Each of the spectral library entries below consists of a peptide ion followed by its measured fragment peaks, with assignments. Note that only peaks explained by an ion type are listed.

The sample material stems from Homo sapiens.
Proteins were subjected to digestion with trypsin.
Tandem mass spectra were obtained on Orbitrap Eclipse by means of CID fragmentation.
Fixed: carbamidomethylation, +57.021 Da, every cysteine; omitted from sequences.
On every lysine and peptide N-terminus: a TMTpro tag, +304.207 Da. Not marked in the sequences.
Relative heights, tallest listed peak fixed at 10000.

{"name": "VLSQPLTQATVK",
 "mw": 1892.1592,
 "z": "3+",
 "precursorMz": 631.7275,
 "MZ": [451.33,517.36,550.39,572.38,651.43,704.46,732.47,832.50,942.56,1043.62],
 "i": [10000,453,2447,799,1606,734,1796,414,403,389],
 "ann": ["y1","b2","y2","y8-H2O 2+","y3","y4-H2O","b4","y5-H2O","b6","b7"]}
Est. probability: 99%